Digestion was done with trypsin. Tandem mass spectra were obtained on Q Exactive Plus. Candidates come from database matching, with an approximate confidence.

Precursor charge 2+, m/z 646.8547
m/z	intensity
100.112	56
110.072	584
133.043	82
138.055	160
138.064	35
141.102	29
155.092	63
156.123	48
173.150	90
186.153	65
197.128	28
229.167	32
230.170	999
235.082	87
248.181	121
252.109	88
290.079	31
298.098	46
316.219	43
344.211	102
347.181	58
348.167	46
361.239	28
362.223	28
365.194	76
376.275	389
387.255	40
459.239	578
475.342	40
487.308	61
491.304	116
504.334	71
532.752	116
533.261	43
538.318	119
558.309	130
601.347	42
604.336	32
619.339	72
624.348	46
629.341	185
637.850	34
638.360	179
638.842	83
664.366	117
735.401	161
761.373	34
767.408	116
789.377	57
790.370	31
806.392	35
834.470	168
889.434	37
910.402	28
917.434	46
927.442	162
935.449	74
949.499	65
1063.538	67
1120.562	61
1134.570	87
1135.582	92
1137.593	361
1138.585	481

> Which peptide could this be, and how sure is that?
(tmt)-NDVAC(cam)QK(tmt) 99%

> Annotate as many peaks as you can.
| m/z | ion |
|---|---|
| 376.275 | y1 |
| 504.334 | y2 |
| 664.366 | y3 |
| 735.401 | y4 |
| 834.470 | y5 |
| 949.499 | y6 |
| 344.211 | b1 |
| 459.239 | b2 |
| 558.309 | b3 |
| 629.341 | b4 |
| 789.377 | b5 |
| 917.434 | b6 |
| 487.308 | y2-NH3 |
| 316.219 | a1 |
| 601.347 | a4 |
| 889.434 | a6 |
| 637.850 | p-H2O++ |
| 133.043 | imm. C(cam) |
| 230.170 | cleaved tag |

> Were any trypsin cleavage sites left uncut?
Missed cleavages: none.